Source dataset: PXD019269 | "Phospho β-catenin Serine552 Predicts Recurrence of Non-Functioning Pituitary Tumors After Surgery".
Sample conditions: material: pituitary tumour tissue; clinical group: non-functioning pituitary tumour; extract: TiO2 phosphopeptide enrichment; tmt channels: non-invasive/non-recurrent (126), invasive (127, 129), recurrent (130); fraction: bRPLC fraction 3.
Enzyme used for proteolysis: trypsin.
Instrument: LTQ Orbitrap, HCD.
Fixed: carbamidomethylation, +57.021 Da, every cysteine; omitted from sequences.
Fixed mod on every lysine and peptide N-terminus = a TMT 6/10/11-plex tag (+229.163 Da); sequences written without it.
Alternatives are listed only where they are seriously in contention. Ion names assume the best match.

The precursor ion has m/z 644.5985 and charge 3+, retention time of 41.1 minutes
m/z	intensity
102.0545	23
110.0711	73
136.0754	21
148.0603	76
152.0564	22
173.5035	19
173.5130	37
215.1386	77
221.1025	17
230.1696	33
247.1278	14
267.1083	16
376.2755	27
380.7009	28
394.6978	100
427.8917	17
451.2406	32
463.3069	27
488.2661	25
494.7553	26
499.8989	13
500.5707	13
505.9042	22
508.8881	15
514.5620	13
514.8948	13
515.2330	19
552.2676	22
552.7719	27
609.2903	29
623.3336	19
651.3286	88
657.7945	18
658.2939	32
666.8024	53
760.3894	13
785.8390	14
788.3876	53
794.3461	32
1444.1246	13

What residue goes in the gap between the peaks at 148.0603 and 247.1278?
Spacing 99.0675 -> valine (V), residue mass 99.0684.

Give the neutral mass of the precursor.
1930.774 Da, which is the difference m/z − 1.00728 multiplied by 3.

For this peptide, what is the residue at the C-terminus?
Residue: glutamate (E).

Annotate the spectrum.
148.0603 y1, 247.1278 y2, 488.2661 b3, 651.3286 b4, 788.3876 b5, 394.6978 b5++, 451.2406 b6++, 494.7553 b7++, 552.2676 b8++, 609.2903 b9++, 666.8024 b10++, 657.7945 b10-H2O++, 658.2939 b10-NH3++, 794.3461 b13-H3PO4++, 623.3336 a4, 760.3894 a5, 102.0545 Imm-E, 110.0711 Imm-H, 136.0754 Imm-Y, 230.1696 cleaved tag, 552.7719 b8++ isotope

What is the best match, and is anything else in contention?
  GSNYHLSDNDAS[Phospho]DVE (high, 99%)

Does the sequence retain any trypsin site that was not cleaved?
None present.

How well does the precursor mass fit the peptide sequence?
We calculate m/z 644.6001, so the error is -2.5 ppm.